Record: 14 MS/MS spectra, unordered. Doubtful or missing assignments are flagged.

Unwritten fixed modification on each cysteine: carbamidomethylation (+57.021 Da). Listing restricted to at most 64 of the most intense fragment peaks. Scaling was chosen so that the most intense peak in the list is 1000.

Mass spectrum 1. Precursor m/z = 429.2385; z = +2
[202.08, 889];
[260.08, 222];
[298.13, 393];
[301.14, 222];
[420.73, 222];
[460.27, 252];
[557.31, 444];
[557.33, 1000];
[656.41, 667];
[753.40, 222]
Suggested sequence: SNVPAELK
Probability: 90%
Identified fragments: 557.33 is y5 | 202.08 is b2 | 656.41 is y6 | 460.27 is y4 | 420.73 is prec-NH3++ | 753.40 is y7-NH3

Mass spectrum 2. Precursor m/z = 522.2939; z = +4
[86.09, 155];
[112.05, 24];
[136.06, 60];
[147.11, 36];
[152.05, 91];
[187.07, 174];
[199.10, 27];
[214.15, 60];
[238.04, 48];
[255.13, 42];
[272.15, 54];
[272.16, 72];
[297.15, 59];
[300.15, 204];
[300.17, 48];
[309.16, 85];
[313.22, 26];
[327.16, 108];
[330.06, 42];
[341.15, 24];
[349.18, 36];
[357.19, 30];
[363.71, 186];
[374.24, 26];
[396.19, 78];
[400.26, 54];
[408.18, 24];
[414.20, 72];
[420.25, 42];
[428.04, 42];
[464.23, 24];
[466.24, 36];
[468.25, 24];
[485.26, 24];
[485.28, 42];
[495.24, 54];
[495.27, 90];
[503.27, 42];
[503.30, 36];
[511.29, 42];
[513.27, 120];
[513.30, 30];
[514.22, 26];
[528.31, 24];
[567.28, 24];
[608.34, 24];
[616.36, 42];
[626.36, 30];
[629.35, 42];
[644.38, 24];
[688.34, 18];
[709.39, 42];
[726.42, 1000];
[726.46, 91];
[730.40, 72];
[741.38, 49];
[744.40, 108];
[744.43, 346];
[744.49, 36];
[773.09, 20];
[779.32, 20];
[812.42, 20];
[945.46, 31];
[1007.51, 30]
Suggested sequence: GLEITAAGGHNLLLIGPPGTGK
Probability: 30%
Identified fragments: 726.42 is y8 | 300.15 is b3 | 363.71 is y8++ | 86.09 is immonium L/I | 309.16 is internal GPPG | 272.16 is a3 | 420.25 is y9++ | 709.39 is y8-NH3 | 147.11 is y1

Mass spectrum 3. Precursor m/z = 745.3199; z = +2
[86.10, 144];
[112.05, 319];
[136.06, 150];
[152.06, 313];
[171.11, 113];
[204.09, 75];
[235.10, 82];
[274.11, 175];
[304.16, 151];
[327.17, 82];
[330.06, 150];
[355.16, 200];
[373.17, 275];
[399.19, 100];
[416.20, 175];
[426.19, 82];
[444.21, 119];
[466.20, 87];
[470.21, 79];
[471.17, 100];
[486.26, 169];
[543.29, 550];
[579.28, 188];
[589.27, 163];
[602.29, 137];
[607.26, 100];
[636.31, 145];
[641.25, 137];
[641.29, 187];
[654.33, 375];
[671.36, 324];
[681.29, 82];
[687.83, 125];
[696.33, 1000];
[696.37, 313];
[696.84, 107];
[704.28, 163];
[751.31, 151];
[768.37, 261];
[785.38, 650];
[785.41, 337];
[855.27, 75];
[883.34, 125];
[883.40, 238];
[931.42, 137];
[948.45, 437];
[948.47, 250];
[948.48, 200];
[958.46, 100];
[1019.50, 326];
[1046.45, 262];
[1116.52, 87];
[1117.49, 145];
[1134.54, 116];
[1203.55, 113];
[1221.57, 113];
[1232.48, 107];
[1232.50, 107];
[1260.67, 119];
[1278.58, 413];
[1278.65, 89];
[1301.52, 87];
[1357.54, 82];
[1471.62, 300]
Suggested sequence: IGSDAYNQGLS(+79.97)ER
Probability: 99%
Identified fragments: 696.33 is prec-H3PO4++ | 785.38 is y7-H3PO4 | 543.29 is y5-H3PO4 | 948.45 is y8-H3PO4 | 1278.58 is y12-H3PO4 | 1019.50 is y9-H3PO4 | 373.17 is b4 | 1046.45 is y8 | 355.16 is b4-H2O | 579.28 is a6 | 274.11 is internal SDA | 486.26 is y4-H3PO4 | 589.27 is b6-H2O | 704.28 is b7-NH3 | 304.16 is y2 | 751.31 is y6-H2O | 1117.49 is y9 | 86.10 is immonium L/I | 444.21 is b5 | 171.11 is b2 | 1221.57 is y11-H3PO4 | 1232.50 is y10 | 471.17 is y3 | 607.26 is b6 | 1301.52 is y11-H2O | 426.19 is b5-H2O

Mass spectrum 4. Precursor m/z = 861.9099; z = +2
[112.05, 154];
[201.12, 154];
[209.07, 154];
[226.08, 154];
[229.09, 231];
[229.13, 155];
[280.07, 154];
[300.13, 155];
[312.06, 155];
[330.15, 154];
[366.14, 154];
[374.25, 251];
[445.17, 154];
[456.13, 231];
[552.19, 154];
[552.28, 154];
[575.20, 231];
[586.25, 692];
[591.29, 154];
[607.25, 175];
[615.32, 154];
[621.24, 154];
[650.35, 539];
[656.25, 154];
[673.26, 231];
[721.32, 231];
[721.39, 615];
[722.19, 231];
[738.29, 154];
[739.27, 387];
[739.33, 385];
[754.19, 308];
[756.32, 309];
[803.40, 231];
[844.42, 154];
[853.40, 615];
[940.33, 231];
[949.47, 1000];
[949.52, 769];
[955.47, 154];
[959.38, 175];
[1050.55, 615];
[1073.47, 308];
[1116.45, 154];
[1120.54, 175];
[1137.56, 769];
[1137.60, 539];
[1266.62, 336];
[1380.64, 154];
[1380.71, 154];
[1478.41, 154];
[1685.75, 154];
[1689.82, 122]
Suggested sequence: DLNNESTPMAFENIK
Probability: 99%
Identified fragments: 949.47 is y8 | 1137.56 is y10 | 586.25 is b5 | 721.39 is y6 | 853.40 is prec-NH3++ | 1050.55 is y9 | 650.35 is y5 | 739.33 is y13-NH3++ | 1266.62 is y11 | 756.32 is b7-H2O | 1073.47 is b10 | 229.09 is internal NN | 1120.54 is y10-NH3 | 201.12 is a2 | 330.15 is internal TPM | 445.17 is internal NNES | 656.25 is b6-NH3 | 1380.64 is y12

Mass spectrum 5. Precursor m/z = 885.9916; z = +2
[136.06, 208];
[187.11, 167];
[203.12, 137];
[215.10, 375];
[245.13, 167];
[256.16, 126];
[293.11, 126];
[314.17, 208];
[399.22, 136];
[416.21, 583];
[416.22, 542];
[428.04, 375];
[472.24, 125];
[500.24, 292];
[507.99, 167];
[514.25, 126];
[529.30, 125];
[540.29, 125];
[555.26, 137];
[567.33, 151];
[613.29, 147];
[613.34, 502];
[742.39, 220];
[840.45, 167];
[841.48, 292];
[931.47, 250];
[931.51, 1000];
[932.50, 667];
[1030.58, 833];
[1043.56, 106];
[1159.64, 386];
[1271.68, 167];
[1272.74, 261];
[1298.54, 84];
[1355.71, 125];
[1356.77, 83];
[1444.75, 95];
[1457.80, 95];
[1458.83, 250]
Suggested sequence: DVVWLQVPFSALPGDK
Probability: 90%
Identified fragments: 416.21 is y4 | 613.34 is b5 | 215.10 is b2 | 500.24 is b4 | 931.47 is y9 | 314.17 is b3 | 840.45 is b7 | 187.11 is a2 | 1271.68 is y12 | 529.30 is y5 | 1355.71 is b12 | 1457.80 is y13

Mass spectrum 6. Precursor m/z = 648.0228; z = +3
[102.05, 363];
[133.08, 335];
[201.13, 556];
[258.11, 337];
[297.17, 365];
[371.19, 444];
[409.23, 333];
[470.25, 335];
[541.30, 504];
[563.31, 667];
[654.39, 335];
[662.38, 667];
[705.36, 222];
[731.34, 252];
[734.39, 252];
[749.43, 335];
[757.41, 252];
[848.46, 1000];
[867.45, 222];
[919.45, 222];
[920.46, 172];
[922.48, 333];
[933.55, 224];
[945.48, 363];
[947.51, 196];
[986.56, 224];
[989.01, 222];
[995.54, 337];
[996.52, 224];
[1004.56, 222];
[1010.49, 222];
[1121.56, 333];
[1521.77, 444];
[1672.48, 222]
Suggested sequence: AADIIGIGINGVDAVSELSK
Probability: 90%
Identified fragments: 848.46 is y8 | 563.31 is y5 | 662.38 is y6 | 541.30 is b6 | 371.19 is b4 | 258.11 is b3 | 995.54 is b11 | 654.39 is b7 | 947.51 is y9

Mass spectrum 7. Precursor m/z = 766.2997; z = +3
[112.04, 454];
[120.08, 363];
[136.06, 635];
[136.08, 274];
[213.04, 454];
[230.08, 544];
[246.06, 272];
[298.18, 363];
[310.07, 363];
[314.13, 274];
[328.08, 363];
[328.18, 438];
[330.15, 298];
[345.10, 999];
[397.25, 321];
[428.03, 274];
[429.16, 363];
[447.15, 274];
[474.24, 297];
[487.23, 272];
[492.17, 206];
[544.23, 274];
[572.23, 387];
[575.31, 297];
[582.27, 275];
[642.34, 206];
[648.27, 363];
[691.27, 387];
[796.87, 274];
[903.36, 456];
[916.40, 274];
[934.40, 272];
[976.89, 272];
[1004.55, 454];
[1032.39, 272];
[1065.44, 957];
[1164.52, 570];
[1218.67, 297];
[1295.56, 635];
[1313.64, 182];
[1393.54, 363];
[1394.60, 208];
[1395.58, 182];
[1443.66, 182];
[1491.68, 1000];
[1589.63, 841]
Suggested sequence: DNDFDTPVMVMCYHGNSS(+79.97)K
Probability: 60%
Lower-ranked matches: DNDFDTPVMVMCYHGNS(+79.97)SK (prob. 40%)
The site of the modification is ambiguous.
Identified fragments for the first candidate: 345.10 is b3 | 1065.44 is y9-H3PO4 | 1589.63 is y13 | 230.08 is b2 | 903.36 is y15++ | 298.18 is internal TPV | 328.08 is b3-NH3 | 648.27 is y11-H3PO4++ | 136.08 is immonium Y | 976.89 is y16++ | 1394.60 is y12-H3PO4 | 492.17 is b4

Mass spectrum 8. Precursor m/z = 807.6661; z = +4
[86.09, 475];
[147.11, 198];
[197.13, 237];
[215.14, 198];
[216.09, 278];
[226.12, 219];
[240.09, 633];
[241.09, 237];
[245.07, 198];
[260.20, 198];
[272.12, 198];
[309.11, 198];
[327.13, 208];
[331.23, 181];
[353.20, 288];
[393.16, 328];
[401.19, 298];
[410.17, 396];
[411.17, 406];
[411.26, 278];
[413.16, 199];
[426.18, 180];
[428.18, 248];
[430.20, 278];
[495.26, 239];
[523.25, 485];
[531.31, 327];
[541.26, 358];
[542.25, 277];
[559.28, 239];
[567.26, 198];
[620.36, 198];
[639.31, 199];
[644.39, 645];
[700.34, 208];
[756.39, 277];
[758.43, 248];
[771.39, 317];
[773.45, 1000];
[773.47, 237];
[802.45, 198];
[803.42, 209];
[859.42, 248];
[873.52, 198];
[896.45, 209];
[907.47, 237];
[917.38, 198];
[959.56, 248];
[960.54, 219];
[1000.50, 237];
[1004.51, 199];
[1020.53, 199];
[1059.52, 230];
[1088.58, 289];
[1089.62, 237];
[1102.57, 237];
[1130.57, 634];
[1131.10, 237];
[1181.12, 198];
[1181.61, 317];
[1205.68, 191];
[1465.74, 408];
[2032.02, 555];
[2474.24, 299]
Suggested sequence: EQSTIPVITGGIGVCHIYVDESVEIAEALK
Probability: 90%
Identified fragments: 773.45 is y7 | 644.39 is y6 | 240.09 is b2-H2O | 2032.02 is y18 | 1465.74 is y13 | 541.26 is b5-H2O | 531.31 is y5 | 1088.58 is y10 | 542.25 is b5-NH3 | 959.56 is y9 | 428.18 is b4-H2O | 559.28 is b5 | 241.09 is b2-NH3 | 803.42 is prec-NH3++++ | 327.13 is b3-H2O | 639.31 is b6-NH3 | 1004.51 is b19-NH3++ | 260.20 is y2 | 331.23 is y3

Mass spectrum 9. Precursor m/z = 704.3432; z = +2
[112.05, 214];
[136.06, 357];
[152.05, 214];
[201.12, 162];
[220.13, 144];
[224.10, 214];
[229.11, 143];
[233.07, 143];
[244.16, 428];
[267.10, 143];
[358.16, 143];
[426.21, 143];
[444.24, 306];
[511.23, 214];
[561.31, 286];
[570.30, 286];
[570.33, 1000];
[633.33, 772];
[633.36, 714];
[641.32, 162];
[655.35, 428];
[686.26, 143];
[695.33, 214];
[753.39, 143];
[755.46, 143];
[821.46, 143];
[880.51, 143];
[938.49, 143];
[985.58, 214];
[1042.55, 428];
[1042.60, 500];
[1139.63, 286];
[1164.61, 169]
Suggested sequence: S(+79.97)TPGTEVVLEAPK
Probability: 55%
Lower-ranked matches: ST(+79.97)PGTEVVLEAPK (prob. 35%)
The site of the modification is ambiguous.
Identified fragments for the first candidate: 570.33 is y11++ | 1042.60 is y10 | 244.16 is y2 | 655.35 is prec-H3PO4++ | 444.24 is y4 | 561.31 is y11-H2O++ | 1139.63 is y11 | 695.33 is prec-H2O++ | 755.46 is y7

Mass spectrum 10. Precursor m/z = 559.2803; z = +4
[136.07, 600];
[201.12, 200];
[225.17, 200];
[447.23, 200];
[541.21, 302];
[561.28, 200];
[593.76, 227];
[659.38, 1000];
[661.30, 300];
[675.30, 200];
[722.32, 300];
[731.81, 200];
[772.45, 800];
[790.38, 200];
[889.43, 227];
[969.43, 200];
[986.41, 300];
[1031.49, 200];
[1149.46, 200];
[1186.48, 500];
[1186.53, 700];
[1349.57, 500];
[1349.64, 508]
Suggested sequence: AEYTPHVDTGDYIIVLNADK
Probability: 90%
Identified fragments: 659.38 is y6 | 772.45 is y7 | 136.07 is immonium Y | 1186.48 is b11 | 1349.57 is b12 | 593.76 is b11++ | 447.23 is y4 | 675.30 is b12++

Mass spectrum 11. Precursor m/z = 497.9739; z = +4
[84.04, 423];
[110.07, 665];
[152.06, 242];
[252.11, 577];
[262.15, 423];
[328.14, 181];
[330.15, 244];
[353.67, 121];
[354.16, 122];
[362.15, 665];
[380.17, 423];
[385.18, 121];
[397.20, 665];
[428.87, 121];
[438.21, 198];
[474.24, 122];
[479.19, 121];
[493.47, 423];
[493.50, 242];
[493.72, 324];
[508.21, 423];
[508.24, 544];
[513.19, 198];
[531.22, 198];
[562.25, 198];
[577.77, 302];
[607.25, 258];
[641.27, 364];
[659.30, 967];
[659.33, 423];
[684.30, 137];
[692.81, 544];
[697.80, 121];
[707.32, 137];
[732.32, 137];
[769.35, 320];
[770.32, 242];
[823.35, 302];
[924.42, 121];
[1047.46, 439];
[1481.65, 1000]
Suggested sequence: HNQQPTETEHQPGNEDK
Probability: 99%
Identified fragments: 1481.65 is y13 | 659.30 is y6 | 110.07 is immonium H | 362.15 is b3-H2O | 252.11 is b2 | 692.81 is y12++ | 1047.46 is b9-H2O | 84.04 is immonium E-H2O | 380.17 is b3 | 493.47 is prec-H2O++++ | 493.72 is prec-NH3++++ | 769.35 is y7-H2O | 577.77 is y10++ | 330.15 is y6++ | 770.32 is y7-NH3 | 562.25 is y5 | 684.30 is y12-NH3++ | 732.32 is y13-H2O++ | 353.67 is b6++ | 385.18 is y7-H2O++ | 924.42 is y8

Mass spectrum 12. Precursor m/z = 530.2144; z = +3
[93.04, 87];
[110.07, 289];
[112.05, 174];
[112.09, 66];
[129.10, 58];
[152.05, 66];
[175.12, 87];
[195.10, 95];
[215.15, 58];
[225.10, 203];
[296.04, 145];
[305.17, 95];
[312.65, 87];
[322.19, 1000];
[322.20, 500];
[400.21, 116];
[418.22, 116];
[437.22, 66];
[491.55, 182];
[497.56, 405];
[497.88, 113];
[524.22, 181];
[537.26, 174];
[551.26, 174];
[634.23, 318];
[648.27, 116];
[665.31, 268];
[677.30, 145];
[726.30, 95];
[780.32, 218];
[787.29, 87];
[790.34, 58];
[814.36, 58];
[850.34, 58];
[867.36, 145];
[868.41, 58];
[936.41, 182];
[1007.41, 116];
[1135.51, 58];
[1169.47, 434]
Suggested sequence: HSMKAS(+79.97)SDNNDFR
Probability: 95%
Identified fragments: 322.19 is y2 | 1169.47 is b11-H3PO4 | 497.56 is prec-H3PO4+++ | 634.23 is b11++ | 110.07 is immonium H | 665.31 is y5 | 780.32 is y6 | 225.10 is b2 | 524.22 is prec-H2O+++ | 537.26 is b5-H2O | 551.26 is y4 | 677.30 is y12-H3PO4++ | 867.36 is y7 | 648.27 is y5-NH3 | 1007.41 is y9-H3PO4 | 175.12 is y1 | 312.65 is b6-H3PO4++ | 112.09 is immonium R-NH3 | 437.22 is y3 | 850.34 is y7-NH3 | 1135.51 is y10-H3PO4

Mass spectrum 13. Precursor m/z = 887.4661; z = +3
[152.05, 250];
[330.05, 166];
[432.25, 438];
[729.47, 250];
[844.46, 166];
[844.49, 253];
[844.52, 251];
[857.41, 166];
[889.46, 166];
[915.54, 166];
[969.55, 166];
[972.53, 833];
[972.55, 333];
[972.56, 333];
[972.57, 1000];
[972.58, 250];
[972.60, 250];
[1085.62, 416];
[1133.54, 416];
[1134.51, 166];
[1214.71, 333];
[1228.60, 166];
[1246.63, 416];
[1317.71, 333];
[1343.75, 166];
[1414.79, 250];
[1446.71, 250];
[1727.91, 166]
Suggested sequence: FGSVRDEVNELAEELGADVVVIGSR
Probability: 90%
Identified fragments: 432.25 is y4 | 1085.62 is y11 | 1133.54 is b10 | 972.55 is y10 | 844.49 is y8 | 729.47 is y7 | 1446.71 is b13 | 915.54 is y9 | 1228.60 is b11-H2O

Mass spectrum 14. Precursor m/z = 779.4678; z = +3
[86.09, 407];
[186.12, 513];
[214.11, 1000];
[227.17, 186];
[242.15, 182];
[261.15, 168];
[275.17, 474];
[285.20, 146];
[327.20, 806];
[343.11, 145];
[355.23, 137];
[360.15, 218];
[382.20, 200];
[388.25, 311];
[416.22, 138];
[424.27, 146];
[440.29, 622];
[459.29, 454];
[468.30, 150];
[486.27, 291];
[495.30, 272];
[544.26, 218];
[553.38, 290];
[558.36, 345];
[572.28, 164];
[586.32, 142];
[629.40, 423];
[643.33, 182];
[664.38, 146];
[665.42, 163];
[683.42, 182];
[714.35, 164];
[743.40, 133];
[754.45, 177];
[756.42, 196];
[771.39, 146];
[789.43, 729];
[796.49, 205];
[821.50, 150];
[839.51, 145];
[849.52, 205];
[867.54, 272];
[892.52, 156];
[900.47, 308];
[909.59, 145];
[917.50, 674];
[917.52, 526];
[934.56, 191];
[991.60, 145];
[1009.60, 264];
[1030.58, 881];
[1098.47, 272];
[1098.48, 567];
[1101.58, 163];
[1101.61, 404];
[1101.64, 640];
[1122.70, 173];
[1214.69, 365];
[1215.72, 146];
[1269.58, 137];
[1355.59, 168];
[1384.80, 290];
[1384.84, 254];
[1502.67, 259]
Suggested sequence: NVIIIGAGTIGLLAIQCAVALGAK
Probability: 99%
Identified fragments: 1030.58 is y10 | 327.20 is b3 | 789.43 is y8 | 917.50 is y9 | 440.29 is b4 | 186.12 is a2 | 275.17 is y3 | 459.29 is y5 | 629.40 is y7 | 1101.61 is y11 | 1214.69 is y12 | 558.36 is y6 | 388.25 is y4 | 900.47 is y9-NH3 | 553.38 is b5 | 1384.80 is y14 | 1009.60 is b11 | 934.56 is b10-H2O | 242.15 is internal IQ | 1122.70 is b12 | 892.52 is y19++ | 821.50 is b9-H2O | 664.38 is y13++ | 839.51 is b9 | 991.60 is b11-H2O

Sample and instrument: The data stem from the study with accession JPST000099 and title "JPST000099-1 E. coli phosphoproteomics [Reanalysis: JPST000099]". The origin of the sample is Escherichia coli. Proteins were proteolysed with trypsin. MS/MS acquired on TripleTOF 5600.